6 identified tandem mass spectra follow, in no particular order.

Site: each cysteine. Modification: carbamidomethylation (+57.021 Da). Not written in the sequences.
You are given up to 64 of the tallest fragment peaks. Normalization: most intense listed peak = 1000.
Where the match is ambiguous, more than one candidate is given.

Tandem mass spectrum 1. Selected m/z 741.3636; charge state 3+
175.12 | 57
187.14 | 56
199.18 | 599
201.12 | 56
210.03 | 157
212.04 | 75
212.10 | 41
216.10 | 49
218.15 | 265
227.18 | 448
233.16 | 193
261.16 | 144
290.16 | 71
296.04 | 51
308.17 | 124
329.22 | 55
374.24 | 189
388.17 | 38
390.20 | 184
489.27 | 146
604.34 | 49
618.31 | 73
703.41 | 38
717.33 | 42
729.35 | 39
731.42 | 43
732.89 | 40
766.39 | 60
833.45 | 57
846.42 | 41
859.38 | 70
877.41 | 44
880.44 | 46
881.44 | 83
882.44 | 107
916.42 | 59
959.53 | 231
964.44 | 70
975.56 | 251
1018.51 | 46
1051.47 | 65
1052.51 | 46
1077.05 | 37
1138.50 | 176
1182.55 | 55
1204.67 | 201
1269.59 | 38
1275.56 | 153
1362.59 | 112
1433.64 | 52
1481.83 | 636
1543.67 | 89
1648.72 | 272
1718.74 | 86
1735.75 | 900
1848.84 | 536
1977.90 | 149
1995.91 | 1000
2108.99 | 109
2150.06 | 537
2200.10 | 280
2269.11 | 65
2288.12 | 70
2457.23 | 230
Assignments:
- y2, 218.15
- y4, 390.20
- y5, 489.27
- y6, 618.31
- y8, 877.41
- y9, 964.44
- y10, 1051.47
- y11, 1138.50
- y12, 1275.56
- y13, 1362.59
- y14, 1433.64
- y16, 1648.72
- y17, 1735.75
- y18, 1848.84
- y19, 1995.91
- y20, 2108.99
- b2, 227.18
- b3, 374.24
- y2-NH3, 201.12
- y15-H2O, 1543.67
- y17-NH3, 1718.74
- y18-NH3++, 916.42
- y19-H2O, 1977.90
- a2, 199.18
- int. SQ, 216.10
- int. LF-CO, 233.16
- int. LF, 261.16
Best match: LLFLSSQASHSSSMQEVGDAK
Estimated confidence: confident
Alternatives: none close
Formula: C94H152N26O34S; Calculated monoisotopic mass: 2221.0685 Da; Explained intensity: 60%; Bonds covered: 16 of 20

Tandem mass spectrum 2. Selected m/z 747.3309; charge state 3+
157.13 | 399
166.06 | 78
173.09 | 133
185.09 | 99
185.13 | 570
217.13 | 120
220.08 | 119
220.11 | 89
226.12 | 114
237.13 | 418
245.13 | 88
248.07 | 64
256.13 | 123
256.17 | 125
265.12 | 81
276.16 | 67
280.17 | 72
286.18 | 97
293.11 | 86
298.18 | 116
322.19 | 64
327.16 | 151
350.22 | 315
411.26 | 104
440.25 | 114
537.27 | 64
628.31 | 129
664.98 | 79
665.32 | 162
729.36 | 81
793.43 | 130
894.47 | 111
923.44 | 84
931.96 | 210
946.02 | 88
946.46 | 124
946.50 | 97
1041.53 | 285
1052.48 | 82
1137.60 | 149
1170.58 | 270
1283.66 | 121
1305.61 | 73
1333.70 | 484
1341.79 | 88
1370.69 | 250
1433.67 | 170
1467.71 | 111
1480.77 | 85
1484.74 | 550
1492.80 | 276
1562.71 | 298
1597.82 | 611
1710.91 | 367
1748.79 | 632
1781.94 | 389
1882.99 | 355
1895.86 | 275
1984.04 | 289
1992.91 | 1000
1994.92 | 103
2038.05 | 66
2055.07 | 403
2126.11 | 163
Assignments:
- y8, 946.46
- y11, 1305.61
- y12, 1433.67
- y13, 1562.71
- y14, 1748.79
- y15, 1895.86
- y16, 1992.91
- y16+++, 664.98
- b2, 248.07
- a2, 220.08
Best match: CSPFWEQLMDCAQQAGRR
Estimated confidence: probable
Alternatives: none close
Formula: C93H142N30O29S3; Calculated monoisotopic mass: 2238.9721 Da; Explained intensity: 22%; Bonds covered: 7 of 17

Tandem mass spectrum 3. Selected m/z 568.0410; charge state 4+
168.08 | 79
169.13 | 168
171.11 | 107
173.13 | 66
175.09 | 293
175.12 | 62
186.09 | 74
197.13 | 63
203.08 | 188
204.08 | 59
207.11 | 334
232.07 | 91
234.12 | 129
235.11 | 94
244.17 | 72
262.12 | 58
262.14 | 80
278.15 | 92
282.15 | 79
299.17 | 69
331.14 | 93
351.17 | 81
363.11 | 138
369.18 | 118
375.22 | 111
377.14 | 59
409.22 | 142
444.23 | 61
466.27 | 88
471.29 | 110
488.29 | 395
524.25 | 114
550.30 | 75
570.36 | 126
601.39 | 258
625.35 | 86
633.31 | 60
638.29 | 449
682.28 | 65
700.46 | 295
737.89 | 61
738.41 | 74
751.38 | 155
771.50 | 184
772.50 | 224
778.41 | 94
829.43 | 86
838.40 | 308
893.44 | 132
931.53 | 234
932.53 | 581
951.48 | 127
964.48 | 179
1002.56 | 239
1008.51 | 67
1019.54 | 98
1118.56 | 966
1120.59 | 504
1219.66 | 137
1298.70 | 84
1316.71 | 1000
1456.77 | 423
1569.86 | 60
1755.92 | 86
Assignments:
- y2, 278.15
- y4, 488.29
- y5, 625.35
- y9, 1019.54
- y10, 1120.59
- y11, 1219.66
- y12, 1316.71
- y14++, 737.89
- b2, 235.11
- b6, 682.28
- y12-H2O, 1298.70
- y14-H2O, 1456.77
- y15-H2O, 1569.86
- y17-H2O, 1755.92
- b3-H2O, 331.14
- a2, 207.11
- int. NFD, 377.14
Best match: AYNFDALGTPVTSGHLHPLMK
Estimated confidence: confident
Alternatives: none close
Formula: C103H157N27O29S; Calculated monoisotopic mass: 2268.1361 Da; Explained intensity: 33%; Bonds covered: 10 of 20

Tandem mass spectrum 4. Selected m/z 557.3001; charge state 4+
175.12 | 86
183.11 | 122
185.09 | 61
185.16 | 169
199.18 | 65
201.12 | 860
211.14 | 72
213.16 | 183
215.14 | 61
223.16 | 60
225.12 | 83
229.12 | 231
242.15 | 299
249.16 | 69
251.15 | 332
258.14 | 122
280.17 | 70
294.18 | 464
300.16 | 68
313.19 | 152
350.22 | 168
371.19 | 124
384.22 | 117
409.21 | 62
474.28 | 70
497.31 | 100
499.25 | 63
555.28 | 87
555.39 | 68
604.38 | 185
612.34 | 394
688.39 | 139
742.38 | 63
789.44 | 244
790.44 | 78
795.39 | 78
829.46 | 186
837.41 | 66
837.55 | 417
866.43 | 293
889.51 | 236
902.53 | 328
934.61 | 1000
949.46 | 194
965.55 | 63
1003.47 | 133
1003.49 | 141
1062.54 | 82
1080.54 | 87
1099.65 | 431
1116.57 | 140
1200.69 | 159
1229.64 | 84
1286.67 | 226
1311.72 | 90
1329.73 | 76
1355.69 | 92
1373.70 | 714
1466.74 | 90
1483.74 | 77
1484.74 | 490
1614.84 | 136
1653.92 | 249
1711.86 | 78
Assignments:
- y2, 294.18
- y3, 409.21
- y6, 795.39
- y7, 866.43
- y8, 1003.49
- y9, 1116.57
- y10, 1229.64
- y11, 1286.67
- y12, 1373.70
- y14, 1614.84
- b2, 242.15
- b3, 313.19
- b4, 384.22
- b5, 497.31
- b6, 612.34
- y12-H2O, 1355.69
- y13-H2O, 1483.74
- y13-NH3, 1484.74
- y13-H2O++, 742.38
- y15-H2O, 1711.86
- b2-NH3, 225.12
- int. SGI, 258.14
- int. ALD, 300.16
- int. AALD, 371.19
Best match: LQAALDLQSGILHAEEKDFK
Estimated confidence: confident
Alternatives: none close
Formula: C99H160N26O32; Calculated monoisotopic mass: 2225.1692 Da; Explained intensity: 38%; Bonds covered: 14 of 19

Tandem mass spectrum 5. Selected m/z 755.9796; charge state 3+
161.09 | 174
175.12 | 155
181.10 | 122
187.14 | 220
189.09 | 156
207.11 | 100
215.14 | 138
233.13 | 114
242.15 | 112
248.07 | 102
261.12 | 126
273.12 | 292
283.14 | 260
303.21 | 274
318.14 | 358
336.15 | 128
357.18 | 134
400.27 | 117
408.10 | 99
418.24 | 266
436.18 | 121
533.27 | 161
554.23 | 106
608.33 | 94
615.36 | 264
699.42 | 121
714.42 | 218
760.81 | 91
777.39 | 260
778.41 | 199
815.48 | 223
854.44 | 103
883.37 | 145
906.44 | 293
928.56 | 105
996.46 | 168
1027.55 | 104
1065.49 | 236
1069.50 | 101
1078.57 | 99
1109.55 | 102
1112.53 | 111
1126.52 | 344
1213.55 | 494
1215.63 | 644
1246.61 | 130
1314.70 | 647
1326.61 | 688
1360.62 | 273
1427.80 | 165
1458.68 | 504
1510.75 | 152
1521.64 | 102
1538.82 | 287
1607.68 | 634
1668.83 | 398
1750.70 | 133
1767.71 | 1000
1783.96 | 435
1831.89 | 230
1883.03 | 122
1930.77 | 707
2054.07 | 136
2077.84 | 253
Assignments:
- y2, 303.21
- y3, 418.24
- y4, 533.27
- y6, 777.39
- y7, 906.44
- y8, 1069.50
- y9, 1126.52
- y10, 1213.55
- y11, 1360.62
- y13, 1607.68
- y14, 1767.71
- y15, 1930.77
- y16, 2077.84
- b2, 189.09
- b3, 336.15
- y14-NH3, 1750.70
- b3-H2O, 318.14
- a2, 161.09
- int. CSC, 408.10
Best match: TSFYCSCFSGYELMDDRK
Estimated confidence: confident
Alternatives: none close
Formula: C97H140N24O33S3; Calculated monoisotopic mass: 2264.9177 Da; Explained intensity: 40%; Bonds covered: 13 of 17

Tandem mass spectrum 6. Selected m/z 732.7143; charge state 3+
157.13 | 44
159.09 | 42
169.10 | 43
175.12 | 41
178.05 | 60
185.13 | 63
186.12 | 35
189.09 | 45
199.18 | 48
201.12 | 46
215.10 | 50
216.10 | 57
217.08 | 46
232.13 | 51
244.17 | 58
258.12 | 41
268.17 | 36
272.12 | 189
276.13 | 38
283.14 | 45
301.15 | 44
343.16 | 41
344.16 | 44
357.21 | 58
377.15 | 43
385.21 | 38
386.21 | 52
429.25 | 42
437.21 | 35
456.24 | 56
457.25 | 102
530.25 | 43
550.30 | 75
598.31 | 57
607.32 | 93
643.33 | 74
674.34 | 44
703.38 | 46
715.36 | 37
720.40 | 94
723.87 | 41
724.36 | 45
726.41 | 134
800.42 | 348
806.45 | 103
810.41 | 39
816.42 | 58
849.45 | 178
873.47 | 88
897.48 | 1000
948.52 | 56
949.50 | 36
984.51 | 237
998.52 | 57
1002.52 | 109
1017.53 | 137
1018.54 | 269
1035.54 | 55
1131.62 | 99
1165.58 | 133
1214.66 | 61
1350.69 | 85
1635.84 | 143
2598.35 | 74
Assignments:
- y9, 703.38
- y10, 800.42
- y11, 897.48
- y12, 998.52
- y15++, 674.34
- b4, 437.21
- b5, 550.30
- b6, 607.32
- b7, 720.40
- b8, 849.45
- b9, 948.52
- b10, 1035.54
- y2-H2O, 186.12
- y6-NH3, 457.25
- b10-H2O, 1017.53
- int. TGG, 216.10
Best match: VAHELGIEVSYTPPGATGGVGGK
Estimated confidence: confident
Alternatives: none close
Formula: C97H154N26O32; Calculated monoisotopic mass: 2195.1222 Da; Explained intensity: 42%; Bonds covered: 11 of 22

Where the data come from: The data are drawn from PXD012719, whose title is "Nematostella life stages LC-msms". This sample is of Nematostella vectensis origin. Protease for the digest: trypsin. The spectra were recorded on Q Exactive. Fragment m/z values are singly charged equivalents where a charge could be assigned, and as recorded otherwise.